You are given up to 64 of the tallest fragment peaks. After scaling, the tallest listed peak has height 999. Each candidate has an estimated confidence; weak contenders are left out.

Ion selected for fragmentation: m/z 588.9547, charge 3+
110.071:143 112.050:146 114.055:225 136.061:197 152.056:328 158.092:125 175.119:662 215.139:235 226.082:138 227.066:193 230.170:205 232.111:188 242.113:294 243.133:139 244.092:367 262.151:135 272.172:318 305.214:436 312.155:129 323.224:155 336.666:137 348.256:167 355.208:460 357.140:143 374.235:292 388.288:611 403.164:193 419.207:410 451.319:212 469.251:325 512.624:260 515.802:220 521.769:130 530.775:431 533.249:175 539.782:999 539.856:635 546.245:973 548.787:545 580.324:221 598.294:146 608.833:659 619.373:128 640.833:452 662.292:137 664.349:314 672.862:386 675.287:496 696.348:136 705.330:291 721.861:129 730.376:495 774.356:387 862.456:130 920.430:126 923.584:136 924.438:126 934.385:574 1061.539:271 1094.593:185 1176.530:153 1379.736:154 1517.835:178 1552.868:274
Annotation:
- y(1) +R, 175.12
- y(3) +PM[+15.9949], 419.21
- y(4) +N, 533.25
- y(5) +E, 662.29
- y(6) +K[+304.2071], 1094.59
- y(8)(2+) +GE, 640.83
- b(1) +[+42.0106]-A, 114.06
- b(2) +Q, 242.11
- b(3) +D, 357.14
- y(1)-17, 158.09
- y(3)-64, 355.21
- y(4)-64, 469.25
- y(5)-64, 598.29
- y(8)-64(2+), 608.83
- y(9)-17(2+), 696.35
- whole tag, 305.21
Match: [+42.0106]-AQDQGEK[+304.2071]ENPM[+15.9949]R
Probability correct: 0.99
Modified residues: acetylation on the N-terminus, a TMTpro tag on K7 and oxidation on M11
Monoisotopic mass: 1763.8433 Da
Bond coverage: 9 of 11
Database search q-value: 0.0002
Protein: Large ribosomal subunit protein uL5 (Rpl11, Q9CXW4)
Position in protein: 2-13
Organism: Mus musculus
Measured neutral mass: 1763.842 Da
Order taken from the database: G5-E6, P10-M11

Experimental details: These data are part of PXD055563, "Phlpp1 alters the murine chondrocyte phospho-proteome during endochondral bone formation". The sample was taken from Mus musculus. The digest was prepared with trypsin. The experiment used Orbitrap Fusion Lumos as its mass spectrometer.